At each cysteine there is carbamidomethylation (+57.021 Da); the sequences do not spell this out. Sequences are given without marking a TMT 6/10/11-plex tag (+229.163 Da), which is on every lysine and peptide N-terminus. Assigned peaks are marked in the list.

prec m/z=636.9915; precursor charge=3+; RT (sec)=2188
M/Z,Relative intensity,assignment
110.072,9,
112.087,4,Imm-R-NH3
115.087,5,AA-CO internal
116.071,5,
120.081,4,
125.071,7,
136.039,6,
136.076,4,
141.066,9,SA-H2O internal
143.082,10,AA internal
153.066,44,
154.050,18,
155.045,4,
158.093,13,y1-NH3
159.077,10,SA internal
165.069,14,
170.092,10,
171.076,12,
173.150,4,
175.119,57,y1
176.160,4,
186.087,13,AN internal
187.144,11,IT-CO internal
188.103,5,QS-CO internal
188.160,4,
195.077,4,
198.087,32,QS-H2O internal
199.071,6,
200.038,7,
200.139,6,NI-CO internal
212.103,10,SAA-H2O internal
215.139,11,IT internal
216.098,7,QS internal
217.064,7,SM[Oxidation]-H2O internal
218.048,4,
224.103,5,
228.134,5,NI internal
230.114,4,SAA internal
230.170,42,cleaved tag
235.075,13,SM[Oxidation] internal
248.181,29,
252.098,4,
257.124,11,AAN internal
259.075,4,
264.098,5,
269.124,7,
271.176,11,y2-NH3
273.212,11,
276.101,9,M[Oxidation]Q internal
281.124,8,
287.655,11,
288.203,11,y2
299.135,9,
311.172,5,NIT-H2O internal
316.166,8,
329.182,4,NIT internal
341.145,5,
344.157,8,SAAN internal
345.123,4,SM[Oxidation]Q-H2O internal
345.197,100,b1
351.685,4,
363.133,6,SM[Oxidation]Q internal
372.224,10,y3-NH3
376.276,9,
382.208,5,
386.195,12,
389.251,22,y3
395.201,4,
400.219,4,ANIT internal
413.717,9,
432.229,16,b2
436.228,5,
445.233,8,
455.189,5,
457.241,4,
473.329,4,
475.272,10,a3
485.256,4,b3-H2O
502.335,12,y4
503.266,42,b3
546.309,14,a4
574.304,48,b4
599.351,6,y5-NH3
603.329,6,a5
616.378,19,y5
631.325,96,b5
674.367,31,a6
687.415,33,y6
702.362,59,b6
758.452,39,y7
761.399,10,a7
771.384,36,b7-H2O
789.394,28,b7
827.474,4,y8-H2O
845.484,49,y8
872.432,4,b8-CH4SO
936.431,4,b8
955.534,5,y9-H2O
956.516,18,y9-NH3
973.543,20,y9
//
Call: N[Deamidated]SAAGASM[Oxidation]QSAANITLR (confident, 99%)
PTMs: deamidation on N1 and oxidation on M8; Elemental formula: C74[13C]4H134N23[15N]O29S; Calculated monoisotopic mass: 1907.9574 Da; Mass error: -2.5 ppm; Share of listed intensity explained: 76%; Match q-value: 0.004; Protein match: Pyruvate kinase (PF3D7_0626800, C6KTA4); Species: Plasmodium falciparum; Order not fixed by the main ion series: none

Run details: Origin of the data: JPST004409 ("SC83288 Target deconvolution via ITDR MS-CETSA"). This one is from Plasmodium falciparum. Experimental condition: run type: fraction series; material: live cells; treatment: SC83288 dose series and vehicle (DMSO); thermal challenge temperature: 37 °C; TMT channels: 10-point SC83288 concentration range and DMSO; fraction: 8. Protein digestion was performed with trypsin. Fragment spectra were generated by HCD and measured on Q Exactive.